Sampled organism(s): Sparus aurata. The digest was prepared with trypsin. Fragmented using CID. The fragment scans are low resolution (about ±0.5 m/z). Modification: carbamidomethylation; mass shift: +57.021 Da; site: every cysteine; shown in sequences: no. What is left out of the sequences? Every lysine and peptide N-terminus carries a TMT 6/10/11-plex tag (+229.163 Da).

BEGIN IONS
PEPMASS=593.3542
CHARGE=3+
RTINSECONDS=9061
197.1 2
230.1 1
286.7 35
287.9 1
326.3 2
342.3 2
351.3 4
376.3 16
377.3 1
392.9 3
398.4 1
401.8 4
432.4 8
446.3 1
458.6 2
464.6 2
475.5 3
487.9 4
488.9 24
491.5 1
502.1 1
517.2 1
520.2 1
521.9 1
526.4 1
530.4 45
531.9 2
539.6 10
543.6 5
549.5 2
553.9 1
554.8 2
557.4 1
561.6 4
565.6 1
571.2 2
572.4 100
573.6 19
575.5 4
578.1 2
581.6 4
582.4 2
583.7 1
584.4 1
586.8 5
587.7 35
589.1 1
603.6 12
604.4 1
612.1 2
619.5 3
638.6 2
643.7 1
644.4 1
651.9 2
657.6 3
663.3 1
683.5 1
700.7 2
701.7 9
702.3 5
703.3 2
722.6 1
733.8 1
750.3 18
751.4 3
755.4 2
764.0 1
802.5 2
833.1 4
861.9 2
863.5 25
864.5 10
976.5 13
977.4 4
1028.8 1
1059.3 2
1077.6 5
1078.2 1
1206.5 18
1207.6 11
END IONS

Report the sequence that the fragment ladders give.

Neutral precursor mass: 1777.041 Da, from m/z 593.3542 at charge 3+.

We read the y series from the C-terminus, starting from water plus a proton (19.018):
y1 376.3: +357.3 = K(+229.16)
y2 475.5: +99.2 = V
y3 572.4: +96.9 = P
The whole peptide (MH+) lies 1205.6 above the last y ion, matching a stretch of undetermined residues

For the b series, read from the N-terminus and start from a proton (1.007):
b? 619.5: +618.5 = a stretch of undetermined residues
b? 750.3: +130.8 = M
b? 863.5: +113.2 = L/I
b? 976.5: +113.0 = L/I
b? 1077.6: +101.1 = T
b? 1206.5: +128.9 = E
Last b -> MH+ - H2O (whole peptide): 553.5 = a stretch of undetermined residues

Putting the steps together: <gap 618.5>MLLTEPVK. This is not a full sequence. Mass does not tell L from I, so L stands for either.

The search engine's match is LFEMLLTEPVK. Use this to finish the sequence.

- [TMT6plex]-LFE: calculated 618.358, observed 618.5
Whole peptide: calculated 1777.047 Da, measured 1777.041.

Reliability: firm, 99%
Explained peaks:
  572.4 y3
  530.4 b7-H2O++
  286.7 y3++
  587.7 precursor-H2O+++
  863.5 b5
  488.9 b6++
  573.6 y3 isotope
  750.3 b4
  1206.5 b8
  376.3 y1
  976.5 b6
  603.6 b8++
  1207.6 b8 isotope
  539.6 b7++
  864.5 b5 isotope
  432.4 b5++
  702.3 b10++
  1077.6 b7
  351.3 y4++
  401.8 y5++
  977.4 b6 isotope
  475.5 y2
  619.5 b3
  751.4 b4 isotope
  377.3 y1 isotope